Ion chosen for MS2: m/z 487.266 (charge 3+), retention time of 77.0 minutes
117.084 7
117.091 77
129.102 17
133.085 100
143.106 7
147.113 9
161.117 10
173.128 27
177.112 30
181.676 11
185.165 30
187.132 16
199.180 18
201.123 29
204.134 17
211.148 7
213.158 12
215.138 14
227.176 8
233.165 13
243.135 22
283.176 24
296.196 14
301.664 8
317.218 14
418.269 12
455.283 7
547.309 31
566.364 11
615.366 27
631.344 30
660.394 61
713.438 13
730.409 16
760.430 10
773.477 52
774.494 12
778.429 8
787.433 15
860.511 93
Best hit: IVLEM(ox)AGVENALGK [almost certain, 99%]
Mods: oxidation on M5
Elemental formula: C63H110N16O21S
Monoisotopic mass: 1458.7752 Da
Share of listed intensity explained: 20%
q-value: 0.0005
Residues whose order the peaks leave open: I1-V2, L3-E4, M5-A6, E9-A11
Peak assignments:
147.113	y1
204.134	y2
317.218	y3
631.344	y6
730.409	y7
787.433	y8
213.158	b2
455.283	b4
129.102	y1-H2O
243.135	y5-NH3²⁺
185.165	a2

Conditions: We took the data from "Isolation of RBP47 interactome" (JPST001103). The sample analysed here came from Arabidopsis thaliana. Experimental condition: material: leaf; extract: anti-GFP immunoprecipitate, on-bead tryptic digest. The proteins underwent trypsin digestion. Measured on LTQ Orbitrap.